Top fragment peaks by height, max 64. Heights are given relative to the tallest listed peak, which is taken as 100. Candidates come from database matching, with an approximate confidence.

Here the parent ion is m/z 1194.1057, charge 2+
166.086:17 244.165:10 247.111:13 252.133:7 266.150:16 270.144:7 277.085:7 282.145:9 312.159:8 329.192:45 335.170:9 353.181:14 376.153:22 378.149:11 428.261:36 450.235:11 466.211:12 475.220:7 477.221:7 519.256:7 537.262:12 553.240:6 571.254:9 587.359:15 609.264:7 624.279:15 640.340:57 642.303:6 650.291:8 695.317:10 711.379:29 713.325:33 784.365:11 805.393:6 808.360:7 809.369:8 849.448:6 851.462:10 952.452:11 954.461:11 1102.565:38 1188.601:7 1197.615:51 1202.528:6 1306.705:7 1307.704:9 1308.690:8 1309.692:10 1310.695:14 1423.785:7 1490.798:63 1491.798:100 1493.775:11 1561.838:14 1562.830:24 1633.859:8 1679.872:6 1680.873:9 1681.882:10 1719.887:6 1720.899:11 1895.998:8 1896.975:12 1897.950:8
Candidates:
1. (ac)-AAPPASMSAAPSPLQSAVAPDVPGR (confidence 0.90)
Modifications: acetylation on the N-terminus | Monoisotopic mass: 2386.1951 Da | Mass error: +0.7 ppm | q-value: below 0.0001 | Source protein: Uridine-cytidine kinase-like 1 (Uckl1, Q91YL3) | Residues: 2-26
Ion assignments: y_15 isotope at 1491.798; y_15 at 1490.798; y_6 at 640.340; y_3 at 329.192; y_4 at 428.261; y_7 at 711.379; y_16 isotope at 1562.830; int APP at 266.150; int PPAS at 353.181; y_16 at 1561.838; b_6 at 537.262; b_5 at 450.235; y_18 isotope at 1720.899; y_13 isotope at 1307.704; int PPASMS at 571.254; b_3 at 282.145; b_7-H2O at 650.291; b_6-H2O at 519.256; b_9-H2O at 808.360; y_13 at 1306.705; y_18 at 1719.887

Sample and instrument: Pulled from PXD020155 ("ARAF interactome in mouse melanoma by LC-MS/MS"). The biological material was derived from Mus musculus. Proteolytic enzyme: trypsin. Spectra were acquired by HCD fragmentation; the instrument was Q Exactive HF-X.